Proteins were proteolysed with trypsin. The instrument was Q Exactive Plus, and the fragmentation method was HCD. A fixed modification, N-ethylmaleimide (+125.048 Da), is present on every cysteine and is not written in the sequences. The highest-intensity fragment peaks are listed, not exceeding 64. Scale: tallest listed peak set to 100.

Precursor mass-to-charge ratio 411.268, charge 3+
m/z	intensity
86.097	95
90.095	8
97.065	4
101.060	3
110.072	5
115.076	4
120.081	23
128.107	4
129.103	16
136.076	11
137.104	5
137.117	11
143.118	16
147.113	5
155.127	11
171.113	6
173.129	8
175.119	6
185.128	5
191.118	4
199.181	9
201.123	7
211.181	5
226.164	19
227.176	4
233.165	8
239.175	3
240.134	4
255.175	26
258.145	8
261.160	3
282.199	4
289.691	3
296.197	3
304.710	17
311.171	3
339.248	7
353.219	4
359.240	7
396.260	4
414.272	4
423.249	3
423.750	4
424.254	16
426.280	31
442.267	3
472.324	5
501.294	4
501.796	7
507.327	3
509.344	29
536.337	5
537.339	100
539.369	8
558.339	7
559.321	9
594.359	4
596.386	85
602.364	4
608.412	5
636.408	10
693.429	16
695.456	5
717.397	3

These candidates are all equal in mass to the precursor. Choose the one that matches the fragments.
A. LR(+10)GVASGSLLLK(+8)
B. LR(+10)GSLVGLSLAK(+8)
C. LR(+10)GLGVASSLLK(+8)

B, sequence LR(+10)GSLVGLSLAK(+8). Matched b and y ions by option: 3 for A, 11 for B and 2 for C.

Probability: 99%
Fragment assignments: imm. L/I (86.10), y1-H2O (137.12), int GL-CO (143.12), y1 (155.13), int GL (171.11), int SL-CO (173.13), int LA (185.13), int SL (201.12), y2 (226.16), int GSL-H2O (240.13), int GSL (258.15), y6-H2O++ (289.69), int R(+10)GS (311.17), y3 (339.25), y8-NH3++ (396.26), b4 (424.25), y4 (426.28), a5 (509.34), b5 (537.34), y5 (539.37), y6 (596.39), a6 (608.41), b6 (636.41), b7 (693.43), y7 (695.46)